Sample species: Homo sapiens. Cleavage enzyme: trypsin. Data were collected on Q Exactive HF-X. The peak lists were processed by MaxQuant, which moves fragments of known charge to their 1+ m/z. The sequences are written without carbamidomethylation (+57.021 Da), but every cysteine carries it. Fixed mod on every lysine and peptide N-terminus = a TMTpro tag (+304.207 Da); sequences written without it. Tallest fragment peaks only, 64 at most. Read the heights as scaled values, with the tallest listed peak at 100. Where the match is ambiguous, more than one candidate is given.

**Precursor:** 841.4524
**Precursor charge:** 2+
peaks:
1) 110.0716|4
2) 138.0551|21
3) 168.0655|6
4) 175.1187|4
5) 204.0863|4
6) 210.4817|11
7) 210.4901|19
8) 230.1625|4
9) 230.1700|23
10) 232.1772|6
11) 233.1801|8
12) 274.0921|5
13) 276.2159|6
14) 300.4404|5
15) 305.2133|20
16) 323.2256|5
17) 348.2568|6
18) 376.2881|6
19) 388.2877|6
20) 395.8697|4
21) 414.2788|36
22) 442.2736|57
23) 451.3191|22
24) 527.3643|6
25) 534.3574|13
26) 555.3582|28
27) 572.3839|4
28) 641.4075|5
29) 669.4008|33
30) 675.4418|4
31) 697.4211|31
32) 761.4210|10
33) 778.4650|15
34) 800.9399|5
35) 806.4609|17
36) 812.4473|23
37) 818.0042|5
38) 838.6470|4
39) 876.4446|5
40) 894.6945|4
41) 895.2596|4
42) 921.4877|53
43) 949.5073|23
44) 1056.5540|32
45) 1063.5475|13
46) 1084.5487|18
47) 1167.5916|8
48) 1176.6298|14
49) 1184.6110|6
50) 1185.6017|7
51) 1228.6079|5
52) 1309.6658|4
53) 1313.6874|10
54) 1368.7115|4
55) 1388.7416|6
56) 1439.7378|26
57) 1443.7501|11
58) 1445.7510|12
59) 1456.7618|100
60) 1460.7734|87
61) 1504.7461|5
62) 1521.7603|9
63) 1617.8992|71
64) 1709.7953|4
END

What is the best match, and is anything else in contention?
HLNHDYM[+15.9949]K
Conf.: very strong, 99%

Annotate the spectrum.
  110.0716 immonium H
  305.2133 cleaved tag
  414.2788 a1
  442.2736 b1
  451.3191 y1
  527.3643 a2
  534.3574 y2-CH4SO
  555.3582 b2
  641.4075 a3
  669.4008 b3
  697.4211 y3-CH4SO
  761.4210 y3
  778.4650 a4
  806.4609 b4
  812.4473 y4-CH4SO
  876.4446 y4
  921.4877 b5
  949.5073 y5-CH4SO
  1056.5540 a6
  1063.5475 y6-CH4SO
  1084.5487 b6
  1167.5916 b7-CH4SO
  1176.6298 y7-CH4SO

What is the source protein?
Protein Niban 1 (NIBAN1, Q9BZQ8), residues 197 to 204.